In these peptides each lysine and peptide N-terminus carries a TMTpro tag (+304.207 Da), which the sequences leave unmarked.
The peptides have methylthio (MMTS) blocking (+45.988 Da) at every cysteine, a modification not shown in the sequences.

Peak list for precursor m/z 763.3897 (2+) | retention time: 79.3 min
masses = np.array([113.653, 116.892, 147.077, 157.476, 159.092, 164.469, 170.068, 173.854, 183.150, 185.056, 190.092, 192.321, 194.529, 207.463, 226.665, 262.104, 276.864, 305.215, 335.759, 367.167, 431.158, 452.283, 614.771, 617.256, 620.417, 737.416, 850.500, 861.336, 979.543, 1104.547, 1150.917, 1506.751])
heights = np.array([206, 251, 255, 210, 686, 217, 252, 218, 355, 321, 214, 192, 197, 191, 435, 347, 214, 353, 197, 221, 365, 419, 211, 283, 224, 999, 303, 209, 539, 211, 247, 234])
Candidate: FLGDIEVWDQ (confident, 99%)
Elemental formula: C65[13C]7H105N13[15N]2O21 | Calculated monoisotopic mass: 1524.7785 Da | Precursor mass error: -8.9 ppm | Explained intensity: 44% | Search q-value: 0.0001 | Protein: Threonine--tRNA ligase 1, cytoplasmic (TARS1, P26639) | Position in protein: 505-514
What each peak is:
| m/z | ion |
|---|---|
| 147.08 | y1 |
| 159.09 | Imm-W |
| 262.10 | y2 |
| 305.22 | whole tag |
| 431.16 | y3-NH3 |
| 452.28 | b1 |
| 737.42 | b4 |
| 850.50 | b5 |
| 979.54 | b6 |

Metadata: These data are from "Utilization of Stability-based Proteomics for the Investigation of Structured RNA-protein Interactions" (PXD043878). Sample: Homo sapiens. Sample conditions: strain: LNCaP; material: nuclear lysate. Proteins were subjected to digestion with trypsin. Run on Orbitrap Exploris 480, fragmented with HCD.